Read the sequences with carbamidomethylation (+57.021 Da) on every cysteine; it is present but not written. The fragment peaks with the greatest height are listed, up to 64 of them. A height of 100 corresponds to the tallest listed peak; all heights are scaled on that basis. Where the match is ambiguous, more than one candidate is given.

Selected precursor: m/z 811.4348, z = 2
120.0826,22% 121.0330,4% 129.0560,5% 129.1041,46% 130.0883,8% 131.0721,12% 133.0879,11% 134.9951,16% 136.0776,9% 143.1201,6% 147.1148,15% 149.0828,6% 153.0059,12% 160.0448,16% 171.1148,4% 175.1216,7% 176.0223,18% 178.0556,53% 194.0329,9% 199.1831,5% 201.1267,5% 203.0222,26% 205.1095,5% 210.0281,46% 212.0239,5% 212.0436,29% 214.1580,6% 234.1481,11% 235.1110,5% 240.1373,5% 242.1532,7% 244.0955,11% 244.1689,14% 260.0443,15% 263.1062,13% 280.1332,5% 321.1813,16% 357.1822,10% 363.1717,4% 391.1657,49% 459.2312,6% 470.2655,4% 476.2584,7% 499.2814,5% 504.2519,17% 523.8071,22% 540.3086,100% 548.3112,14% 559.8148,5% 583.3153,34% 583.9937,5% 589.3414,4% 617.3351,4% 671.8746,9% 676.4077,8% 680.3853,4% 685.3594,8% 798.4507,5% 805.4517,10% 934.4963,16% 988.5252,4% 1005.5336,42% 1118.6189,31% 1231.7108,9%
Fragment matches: 147.1148 is y1, 234.1481 is y2, 321.1813 is y3, 548.3112 is y5, 676.4077 is y6, 805.4517 is y7, 934.4963 is y8, 1005.5336 is y9, 1118.6189 is y10, 559.8148 is y10^2, 1231.7108 is y11, 680.3853 is y12^2, 263.1062 is b2, 391.1657 is b3, 504.2519 is b4, 617.3351 is b5, 129.1041 is y1-H2O, 130.0883 is y1-NH3, 671.8746 is y12-NH3^2, 235.1110 is a2, 363.1717 is a3, 476.2584 is a4, 589.3414 is a5, 357.1822 is int DQL, 470.2655 is int DQLL, 120.0826 is immonium F
Sequence: FDQLLAEEKNISSK
Confidence: highly likely
Calculated mass: 1620.8359 Da | Precursor error: +11.8 ppm | Share of listed intensity explained: 41% | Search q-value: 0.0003 | Protein's organism: Mus musculus | Observed mass: 1620.855 Da | Order not shown by the fragments: F1-D2, N10-I11

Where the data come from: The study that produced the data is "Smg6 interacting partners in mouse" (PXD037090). The biological material was derived from Mus musculus. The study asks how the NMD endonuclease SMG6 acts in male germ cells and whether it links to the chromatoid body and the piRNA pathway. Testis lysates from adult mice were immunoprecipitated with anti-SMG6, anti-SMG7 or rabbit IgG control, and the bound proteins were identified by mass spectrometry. The sample was digested using trypsin. Which instrument and fragmentation? LTQ Orbitrap Elite and HCD.